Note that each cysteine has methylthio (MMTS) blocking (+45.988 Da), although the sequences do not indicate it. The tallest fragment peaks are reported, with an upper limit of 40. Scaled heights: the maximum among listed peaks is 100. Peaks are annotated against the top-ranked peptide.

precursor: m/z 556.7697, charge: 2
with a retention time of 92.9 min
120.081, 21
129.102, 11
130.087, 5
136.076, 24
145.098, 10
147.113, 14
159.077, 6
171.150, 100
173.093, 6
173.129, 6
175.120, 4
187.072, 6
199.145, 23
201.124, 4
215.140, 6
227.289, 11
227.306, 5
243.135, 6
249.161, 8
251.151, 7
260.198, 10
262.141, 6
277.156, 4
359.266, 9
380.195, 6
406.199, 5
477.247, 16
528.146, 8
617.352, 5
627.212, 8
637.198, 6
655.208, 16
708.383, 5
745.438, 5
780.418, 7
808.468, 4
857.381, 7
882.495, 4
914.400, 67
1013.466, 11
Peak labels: y1 (147.11); y2 (260.20); y3 (359.27); y6 (708.38); y7 (857.38); y8 (914.40); y9 (1013.47); b2 (199.15); y1-H2O (129.10); y1-NH3 (130.09); a2 (171.15)
Candidates, best first:
1. VVGCSCLVIK, 0.99
Elemental formula: C46H85N11O12S4 | Protein: Small ribosomal subunit protein eS12y (RPS12C, Q9SKZ3) | Species: Arabidopsis thaliana | Neutral mass: 1111.525 Da

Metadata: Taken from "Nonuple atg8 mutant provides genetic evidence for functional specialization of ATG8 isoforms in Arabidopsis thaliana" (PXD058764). The sample was taken from Arabidopsis thaliana. Sample details: strain: Col-0; material: seedlings, 7-day-old; extract: streptavidin pull-down of biotinylated proteins, on-bead trypsin digest. For digestion, trypsin was used. Recorded with HCD fragmentation (instrument: Orbitrap Exploris 480).